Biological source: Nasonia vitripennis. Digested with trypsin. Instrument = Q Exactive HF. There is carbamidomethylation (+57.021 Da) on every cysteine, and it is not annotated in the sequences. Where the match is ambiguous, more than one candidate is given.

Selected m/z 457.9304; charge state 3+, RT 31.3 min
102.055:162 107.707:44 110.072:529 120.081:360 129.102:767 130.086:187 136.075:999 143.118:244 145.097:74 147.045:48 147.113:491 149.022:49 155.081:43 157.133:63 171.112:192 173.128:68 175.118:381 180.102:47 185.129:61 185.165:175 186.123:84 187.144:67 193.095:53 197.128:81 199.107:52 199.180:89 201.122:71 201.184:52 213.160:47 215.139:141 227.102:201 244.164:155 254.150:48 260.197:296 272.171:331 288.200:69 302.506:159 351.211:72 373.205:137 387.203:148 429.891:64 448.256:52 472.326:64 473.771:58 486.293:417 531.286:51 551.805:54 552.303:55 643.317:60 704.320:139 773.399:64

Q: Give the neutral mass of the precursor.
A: 1370.769 Da, where the mass equals 3 times (m/z − 1.00728).

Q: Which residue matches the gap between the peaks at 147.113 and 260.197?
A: Difference 113.084, in line with leucine or isoleucine (L/I) (residue mass 113.084).

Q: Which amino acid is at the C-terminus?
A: That is lysine (K).

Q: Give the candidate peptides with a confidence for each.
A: VAVHASAHIPEIK - very strong

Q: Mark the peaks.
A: 147.113 -> y1, 260.197 -> y2, 486.293 -> y4, 551.805 -> y10(2+), 171.112 -> b2, 773.399 -> b8, 387.203 -> b8(2+), 129.102 -> y1-H2O, 130.086 -> y1-NH3, 143.118 -> a2, 102.055 -> immonium E, 110.072 -> immonium H, 552.303 -> y10(2+) iso1

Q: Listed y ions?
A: y1, y2, y4 and y10.